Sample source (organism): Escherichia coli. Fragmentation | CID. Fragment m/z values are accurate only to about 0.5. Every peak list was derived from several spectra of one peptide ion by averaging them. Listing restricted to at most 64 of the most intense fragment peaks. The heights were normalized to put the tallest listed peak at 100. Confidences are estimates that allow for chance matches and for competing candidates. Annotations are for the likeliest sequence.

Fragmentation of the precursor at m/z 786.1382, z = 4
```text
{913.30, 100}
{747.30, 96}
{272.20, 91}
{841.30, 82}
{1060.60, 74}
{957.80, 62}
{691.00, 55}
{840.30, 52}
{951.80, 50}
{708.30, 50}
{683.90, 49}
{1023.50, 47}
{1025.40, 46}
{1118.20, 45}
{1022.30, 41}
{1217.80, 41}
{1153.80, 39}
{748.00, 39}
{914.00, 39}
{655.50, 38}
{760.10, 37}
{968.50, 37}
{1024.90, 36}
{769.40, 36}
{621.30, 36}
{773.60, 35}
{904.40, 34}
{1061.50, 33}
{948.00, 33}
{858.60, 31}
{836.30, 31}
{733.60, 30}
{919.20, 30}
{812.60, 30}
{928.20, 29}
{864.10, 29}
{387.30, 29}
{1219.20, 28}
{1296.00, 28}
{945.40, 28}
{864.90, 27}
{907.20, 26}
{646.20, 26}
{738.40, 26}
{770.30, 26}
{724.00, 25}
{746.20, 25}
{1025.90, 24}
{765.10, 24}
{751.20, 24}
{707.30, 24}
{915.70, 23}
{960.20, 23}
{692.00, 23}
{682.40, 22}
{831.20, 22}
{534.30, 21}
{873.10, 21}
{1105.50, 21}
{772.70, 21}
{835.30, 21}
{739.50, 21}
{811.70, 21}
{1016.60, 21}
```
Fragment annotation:
m/z 272.20: y2 +PR
m/z 387.30: y3 +D
m/z 534.30: y4 +F
m/z 621.30: y5 +S
m/z 708.30: y6 +S
m/z 836.30: y7 +Q
m/z 1022.30: y9 +DA
m/z 928.20: y25^3+
m/z 682.40: b6
m/z 1023.50: b9 +PDE
m/z 655.50: b12^2+ +NTA
m/z 691.00: b13^2+ +A
m/z 747.30: b14^2+ +L
m/z 840.30: b15^2+ +W
m/z 904.40: b16^2+ +Q
m/z 968.50: b17^2+ +Q
m/z 1025.40: b18^2+ +L
m/z 1118.20: b20^2+ +AD
m/z 1153.80: b21^2+ +A
m/z 1217.80: b22^2+ +Q
m/z 738.40: b14-H2O^2+
Proposed peptide: IVM(ox)PPKPDENTAALWQQLADAQSSFDPR
Probability correct: 99%
Modified residues: oxidation on M3 | Elemental formula: C138H213N37O45S | Theoretical neutral mass: 3140.5237 Da | Bonds covered: 18 of 27